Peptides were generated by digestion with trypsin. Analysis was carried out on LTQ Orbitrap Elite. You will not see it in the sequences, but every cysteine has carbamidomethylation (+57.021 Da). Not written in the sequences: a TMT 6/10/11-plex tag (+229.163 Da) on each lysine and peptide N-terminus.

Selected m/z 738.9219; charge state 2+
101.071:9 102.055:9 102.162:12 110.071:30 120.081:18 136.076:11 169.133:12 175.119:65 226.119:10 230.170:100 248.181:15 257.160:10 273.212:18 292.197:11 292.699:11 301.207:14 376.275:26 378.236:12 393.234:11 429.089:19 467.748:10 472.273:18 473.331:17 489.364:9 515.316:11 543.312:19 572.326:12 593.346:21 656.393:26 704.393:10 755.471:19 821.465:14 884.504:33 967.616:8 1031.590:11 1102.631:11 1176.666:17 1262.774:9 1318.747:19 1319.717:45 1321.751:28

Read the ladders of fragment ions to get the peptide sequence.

For precursor m/z 738.9219 and charge 2+: neutral mass 1475.829 Da.

y ladder (C-terminus first), start = water + proton (19.018):
y1 175.119: +156.101 = R
y 593.346: +418.227 = a stretch of undetermined residues
y 821.465: +228.119 = a gap, perhaps D + L/I, or E + V
y 1176.666: +355.201 = a stretch of undetermined residues
What is left from the last y ion to MH+: 300.17 = A with the terminal +229.16

b ladder, read from the N-terminal end, beginning with a proton (1.007):
b1 301.207: +300.200 = A with the terminal +229.16
b3 472.273: +171.066 = a gap, perhaps G + N
b4 543.312: +71.039 = A
b5 656.393: +113.081 = L/I
b6 755.471: +99.078 = V
b7 884.504: +129.033 = E
b8 1031.590: +147.086 = F
b9 1102.631: +71.041 = A
From the final b ion to the whole peptide (MH+ minus water): 356.19 = a stretch of undetermined residues

Given the precursor mass, the b ion at 1102.631 and the y ion at 175.119 break bonds that are 200.09 apart: a gap, perhaps A + E

Partial sequence: A[171.066]ALVEFA[200.09]R. Leu and Ile weigh the same, so both are written L.

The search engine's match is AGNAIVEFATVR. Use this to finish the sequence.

- GN: calculated 171.064, observed 171.066
- TV: calculated 200.116, observed 200.09
Total: 1475.830 Da calculated, 1475.829 Da from the precursor.

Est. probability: 0.99
Explained peaks: y1 175.119, y5 593.346, y7 821.465, y11 1176.666, b1 301.207, b3 472.273, b4 543.312, b5 656.393, b6 755.471, b7 884.504, b8 1031.590, b9 1102.631, y2-NH3 257.160, a1 273.212, a4 515.316, E immonium 102.055, F immonium 120.081, tag ion 230.170